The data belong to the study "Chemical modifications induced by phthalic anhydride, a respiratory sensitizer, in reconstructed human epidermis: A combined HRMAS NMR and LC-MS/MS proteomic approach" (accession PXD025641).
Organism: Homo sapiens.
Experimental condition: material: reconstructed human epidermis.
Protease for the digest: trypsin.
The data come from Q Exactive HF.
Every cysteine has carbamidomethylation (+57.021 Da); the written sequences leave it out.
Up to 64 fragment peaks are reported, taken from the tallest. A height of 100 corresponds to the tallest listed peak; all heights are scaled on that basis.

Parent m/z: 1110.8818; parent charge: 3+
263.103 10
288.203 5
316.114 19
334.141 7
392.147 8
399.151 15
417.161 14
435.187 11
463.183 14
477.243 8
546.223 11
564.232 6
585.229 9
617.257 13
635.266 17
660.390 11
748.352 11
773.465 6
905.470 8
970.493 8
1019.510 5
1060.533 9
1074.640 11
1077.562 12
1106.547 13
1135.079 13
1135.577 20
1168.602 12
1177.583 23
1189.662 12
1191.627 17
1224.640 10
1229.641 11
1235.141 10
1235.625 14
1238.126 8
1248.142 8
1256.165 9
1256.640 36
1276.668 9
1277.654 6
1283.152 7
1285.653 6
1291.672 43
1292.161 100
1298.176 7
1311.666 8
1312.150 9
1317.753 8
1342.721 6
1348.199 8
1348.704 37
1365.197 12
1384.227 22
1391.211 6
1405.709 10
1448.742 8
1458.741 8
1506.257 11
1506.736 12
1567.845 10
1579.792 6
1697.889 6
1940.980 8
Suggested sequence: TAFDEAIAELDTLS(+27.99)EESYKDSTLIMQLLR
P(correct): 0.65
Other candidates: TAFDEAIAELDTLSEES(+27.99)YKDSTLIMQLLR (confidence 0.10); TAFDEAIAELDT(+27.99)LSEESYKDSTLIMQLLR (confidence 0.05)
The site of the modification is ambiguous.
Protein match: 14-3-3 protein zeta/delta (YWHAZ, P63104); Position in protein: 194-222; Organism: Homo sapiens
Ions assigned for the first candidate: 263.103 int FD, 288.203 y2, 316.114 int DEA, 334.141 int AFD, 392.147 int FDE, 435.187 b4, 463.183 int AFDE, 546.223 b5-H2O, 564.232 b5, 617.257 b6-H2O, 635.266 b6, 660.390 y5, 748.352 b7, 773.465 y6, 1074.640 y9, 1135.577 y19^2, 1189.662 y10, 1248.142 y21-NH3^2, 1256.640 y21^2, 1283.152 y22-H2O^2, 1292.161 y22^2, 1317.753 y11, 1348.704 y23^2, 1384.227 y24^2, 1448.742 y25^2, 1506.257 y26^2, 1567.845 y13, 1579.792 y27^2, 1940.980 y16